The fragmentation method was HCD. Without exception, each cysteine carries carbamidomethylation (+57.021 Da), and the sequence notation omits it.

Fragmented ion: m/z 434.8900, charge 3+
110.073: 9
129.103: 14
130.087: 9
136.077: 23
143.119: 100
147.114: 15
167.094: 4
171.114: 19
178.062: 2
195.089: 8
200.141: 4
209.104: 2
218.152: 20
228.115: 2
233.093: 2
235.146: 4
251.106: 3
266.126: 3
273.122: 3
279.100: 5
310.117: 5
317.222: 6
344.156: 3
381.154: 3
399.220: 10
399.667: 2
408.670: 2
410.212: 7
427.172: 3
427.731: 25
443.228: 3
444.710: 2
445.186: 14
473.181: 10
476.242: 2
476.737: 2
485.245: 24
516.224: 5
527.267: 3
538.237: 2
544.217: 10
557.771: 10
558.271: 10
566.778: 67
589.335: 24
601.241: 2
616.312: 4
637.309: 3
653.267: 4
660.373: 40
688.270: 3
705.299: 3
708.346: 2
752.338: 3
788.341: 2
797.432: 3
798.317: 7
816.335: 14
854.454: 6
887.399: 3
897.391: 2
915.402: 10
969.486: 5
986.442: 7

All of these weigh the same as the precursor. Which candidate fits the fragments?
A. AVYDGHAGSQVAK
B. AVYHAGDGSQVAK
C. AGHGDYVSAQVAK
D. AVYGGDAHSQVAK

Answer: A
Matched b and y ions per candidate: 15 for A, 10 for B, 7 for C and 9 for D.

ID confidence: firm
Fragment ions:
- a2, 143.119
- y11++, 566.778
- y7, 660.373
- y9++, 427.731
- y6, 589.335
- y10++, 485.245
- imm Y, 136.077
- y2, 218.152
- b2, 171.114
- y1, 147.114
- y1-H2O, 129.103
- y8++, 399.220
- y11-H2O++ M+1, 558.271
- y11-H2O++, 557.771
- int(YDGH), 473.181
- y1-NH3, 130.087
- imm H, 110.073
- int(GH), 195.089
- b10, 986.442
- y9, 854.454
- y3, 317.222
- int(YD), 279.100
- y10, 969.486
- int(DGH), 310.117
- int(GH-CO), 167.094
- y12++, 616.312
- y2-H2O, 200.141
- int(DGHA), 381.154
- int(YD-CO), 251.106
- int(GHA), 266.126
- y8, 797.432
- int(GSQ), 273.122
- y10-NH3++, 476.737
- y10-H2O++, 476.242
- int(HA), 209.104